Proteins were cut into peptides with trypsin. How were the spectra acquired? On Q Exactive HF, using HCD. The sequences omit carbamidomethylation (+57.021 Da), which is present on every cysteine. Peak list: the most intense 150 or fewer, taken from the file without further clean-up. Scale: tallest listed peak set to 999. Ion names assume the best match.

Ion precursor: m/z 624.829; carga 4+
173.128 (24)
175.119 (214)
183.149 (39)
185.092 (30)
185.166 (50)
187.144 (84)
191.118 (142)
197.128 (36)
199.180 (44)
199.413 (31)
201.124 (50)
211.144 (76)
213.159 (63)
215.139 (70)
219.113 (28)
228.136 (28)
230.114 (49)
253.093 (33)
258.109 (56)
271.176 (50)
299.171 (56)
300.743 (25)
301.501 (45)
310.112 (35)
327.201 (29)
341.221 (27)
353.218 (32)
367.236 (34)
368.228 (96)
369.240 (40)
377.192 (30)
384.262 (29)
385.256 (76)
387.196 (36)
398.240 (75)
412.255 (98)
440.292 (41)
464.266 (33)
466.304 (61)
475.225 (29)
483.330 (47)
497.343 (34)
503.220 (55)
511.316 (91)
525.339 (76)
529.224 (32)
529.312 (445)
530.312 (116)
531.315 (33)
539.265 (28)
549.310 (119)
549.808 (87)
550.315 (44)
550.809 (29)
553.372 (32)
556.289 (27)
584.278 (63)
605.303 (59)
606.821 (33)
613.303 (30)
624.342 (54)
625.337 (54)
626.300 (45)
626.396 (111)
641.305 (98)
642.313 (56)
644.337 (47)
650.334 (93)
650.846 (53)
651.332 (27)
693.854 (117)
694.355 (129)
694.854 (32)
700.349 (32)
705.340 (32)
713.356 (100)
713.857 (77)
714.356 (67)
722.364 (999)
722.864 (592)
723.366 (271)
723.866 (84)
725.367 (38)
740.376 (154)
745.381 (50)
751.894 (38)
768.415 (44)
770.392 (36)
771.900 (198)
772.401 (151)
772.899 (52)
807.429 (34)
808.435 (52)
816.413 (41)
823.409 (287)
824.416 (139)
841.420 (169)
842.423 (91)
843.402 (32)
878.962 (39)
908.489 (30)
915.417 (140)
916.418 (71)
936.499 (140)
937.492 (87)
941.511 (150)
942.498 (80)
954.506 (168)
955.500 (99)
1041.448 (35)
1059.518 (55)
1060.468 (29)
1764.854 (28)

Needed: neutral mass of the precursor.
2495.287 Da, obtained as 4 × (m/z − 1.00728).

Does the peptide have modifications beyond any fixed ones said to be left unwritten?
No modification to report.

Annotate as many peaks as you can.
175.119 -> y1, 385.256 -> y3, 529.312 -> y5, 644.337 -> y6, 745.381 -> y7, 941.511 -> y9, 549.310 -> y10++, 606.821 -> y11++, 650.334 -> y12++, 693.854 -> y13++, 722.364 -> y14++, 771.900 -> y15++, 878.962 -> y17++, 219.113 -> b2, 584.278 -> b5, 641.305 -> b6, 740.376 -> b7, 841.420 -> b8, 954.506 -> b9, 700.349 -> b14++, 271.176 -> y2-NH3, 368.228 -> y3-NH3, 228.136 -> y4-NH3++, 713.356 -> y14-H2O++, 823.409 -> b8-H2O, 936.499 -> b9-H2O, 191.118 -> a2, 556.289 -> a5, 173.128 -> VT-CO internal, 183.149 -> PL-CO internal, 185.092 -> SP internal, 185.166 -> LV-CO internal, 187.144 -> TL-CO internal, 197.128 -> PV internal, 201.124 -> VT internal, 211.144 -> PL internal, 213.159 -> LV internal, 215.139 -> TL internal, 253.093 -> DH internal, 310.112 -> DHG internal, 530.312 -> y5 isotope, 531.315 -> y5 2nd isotope, 549.808 -> y10++ isotope, 550.315 -> y10++ 2nd isotope, 642.313 -> b6 isotope, 694.355 -> y13++ isotope, 694.854 -> y13++ 2nd isotope, 713.857 -> y14-H2O++ isotope, 714.356 -> y14-H2O++ 2nd isotope, 722.864 -> y14++ isotope, 723.366 -> y14++ 2nd isotope, 723.866 -> y14++ 3rd isotope, 772.401 -> y15++ isotope, 772.899 -> y15++ 2nd isotope, 824.416 -> b8-H2O isotope, 842.423 -> b8 isotope

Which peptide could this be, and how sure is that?
AFLDHGVTLVGSSDRPVTDGSPLR (prob. 0.99)

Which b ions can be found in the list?
b2, b5, b6, b7, b8, b9 and b14.

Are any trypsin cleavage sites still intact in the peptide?
No.

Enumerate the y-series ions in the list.
y1, y3, y5, y6, y7, y9, y10, y11, y12, y13, y14, y15 and y17.